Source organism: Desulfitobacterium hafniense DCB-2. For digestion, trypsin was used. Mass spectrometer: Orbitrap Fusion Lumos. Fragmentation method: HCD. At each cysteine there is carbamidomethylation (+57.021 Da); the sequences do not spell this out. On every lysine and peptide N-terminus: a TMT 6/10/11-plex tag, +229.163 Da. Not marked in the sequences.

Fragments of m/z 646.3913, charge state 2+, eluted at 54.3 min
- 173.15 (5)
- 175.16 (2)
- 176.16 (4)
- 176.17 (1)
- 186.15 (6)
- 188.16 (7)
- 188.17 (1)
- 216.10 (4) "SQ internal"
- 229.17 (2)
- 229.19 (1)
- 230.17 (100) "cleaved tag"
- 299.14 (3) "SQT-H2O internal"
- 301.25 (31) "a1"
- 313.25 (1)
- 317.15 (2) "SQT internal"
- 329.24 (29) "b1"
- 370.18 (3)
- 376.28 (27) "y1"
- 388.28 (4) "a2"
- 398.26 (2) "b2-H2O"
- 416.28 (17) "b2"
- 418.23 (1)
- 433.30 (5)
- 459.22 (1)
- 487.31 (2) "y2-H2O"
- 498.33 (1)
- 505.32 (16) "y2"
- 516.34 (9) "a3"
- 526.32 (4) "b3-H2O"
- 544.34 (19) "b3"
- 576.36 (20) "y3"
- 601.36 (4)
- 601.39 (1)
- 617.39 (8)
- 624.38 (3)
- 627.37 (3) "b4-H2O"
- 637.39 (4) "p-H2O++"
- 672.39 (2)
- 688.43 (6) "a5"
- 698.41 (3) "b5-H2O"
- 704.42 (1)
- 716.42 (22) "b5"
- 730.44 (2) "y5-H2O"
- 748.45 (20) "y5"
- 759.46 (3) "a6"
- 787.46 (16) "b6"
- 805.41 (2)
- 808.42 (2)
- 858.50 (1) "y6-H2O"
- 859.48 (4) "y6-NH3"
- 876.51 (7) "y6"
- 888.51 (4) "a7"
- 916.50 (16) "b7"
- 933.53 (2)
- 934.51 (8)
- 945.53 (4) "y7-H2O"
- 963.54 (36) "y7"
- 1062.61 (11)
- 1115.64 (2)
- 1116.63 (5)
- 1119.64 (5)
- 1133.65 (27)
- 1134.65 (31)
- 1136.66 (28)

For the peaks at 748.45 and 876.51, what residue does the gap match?
The residue mass of glutamine (Q) is 128.06, which matches the gap of 128.06.

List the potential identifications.
VSQTAAEK - 99%